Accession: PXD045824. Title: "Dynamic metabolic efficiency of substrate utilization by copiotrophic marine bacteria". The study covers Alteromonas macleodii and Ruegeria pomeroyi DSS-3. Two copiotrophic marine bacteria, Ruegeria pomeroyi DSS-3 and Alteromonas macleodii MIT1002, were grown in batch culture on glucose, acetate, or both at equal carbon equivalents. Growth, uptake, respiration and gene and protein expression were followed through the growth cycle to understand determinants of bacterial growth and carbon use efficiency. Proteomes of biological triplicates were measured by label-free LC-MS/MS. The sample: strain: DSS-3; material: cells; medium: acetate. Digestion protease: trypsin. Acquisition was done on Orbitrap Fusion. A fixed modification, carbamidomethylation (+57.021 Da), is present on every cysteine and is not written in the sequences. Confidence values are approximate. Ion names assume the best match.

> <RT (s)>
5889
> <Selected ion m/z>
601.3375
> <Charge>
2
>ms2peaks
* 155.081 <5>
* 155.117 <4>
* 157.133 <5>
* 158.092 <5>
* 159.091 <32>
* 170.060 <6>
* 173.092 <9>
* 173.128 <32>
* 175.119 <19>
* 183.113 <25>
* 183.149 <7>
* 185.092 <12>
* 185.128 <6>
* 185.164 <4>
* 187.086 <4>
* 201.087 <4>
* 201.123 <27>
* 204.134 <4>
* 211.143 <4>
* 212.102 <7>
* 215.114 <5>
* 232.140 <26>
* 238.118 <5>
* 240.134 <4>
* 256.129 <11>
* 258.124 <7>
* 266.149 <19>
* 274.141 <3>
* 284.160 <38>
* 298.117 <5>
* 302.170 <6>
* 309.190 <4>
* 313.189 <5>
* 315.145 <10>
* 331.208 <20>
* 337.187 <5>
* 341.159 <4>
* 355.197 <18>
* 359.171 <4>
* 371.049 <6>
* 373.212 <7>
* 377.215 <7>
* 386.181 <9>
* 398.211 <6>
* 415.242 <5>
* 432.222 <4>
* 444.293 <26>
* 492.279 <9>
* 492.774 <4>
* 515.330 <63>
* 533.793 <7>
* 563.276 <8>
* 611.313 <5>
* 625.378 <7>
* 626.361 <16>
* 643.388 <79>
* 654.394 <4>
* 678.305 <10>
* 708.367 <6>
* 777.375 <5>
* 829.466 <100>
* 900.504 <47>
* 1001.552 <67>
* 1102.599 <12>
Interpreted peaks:
- 175.119: y1+ +R
- 232.140: y2+ +G
- 331.208: y3+ +V
- 444.293: y4+ +L
- 515.330: y5+ +A
- 643.388: y6+ +Q
- 829.466: y7+ +W
- 415.242: y7++
- 900.504: y8+ +A
- 1001.552: y9+ +T
- 1102.599: y10+ +T
- 201.123: b2+ +VT
- 302.170: b3+ +T
- 373.212: b4+ +A
- 158.092: y1-NH3+
- 215.114: y2-NH3+
- 626.361: y6-NH3+
- 492.279: y9-H2O++
- 183.113: b2-H2O+
- 284.160: b3-H2O+
- 355.197: b4-H2O+
- 173.128: a2+
- 155.081: TA-H2O internal
- 157.133: AL-CO internal
- 173.092: TA internal
- 185.128: AL internal
- 256.129: TTA-H2O internal
- 258.124: AW internal
- 274.141: TTA internal
- 313.189: QAL internal
- 315.145: WQ internal
- 341.159: TAW-H2O internal
- 359.171: TAW internal
- 386.181: AWQ internal
- 159.091: imm(W)
ID: VTTAWQALVGR, probability 99%
Calculated mass: 1200.6615 Da
Precursor mass error: -0.9 ppm
Matched intensity: 81%
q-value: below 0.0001
Protein: Alcohol dehydrogenase, zinc-containing (SPO1889, Q5LS79)
Order taken from the database: none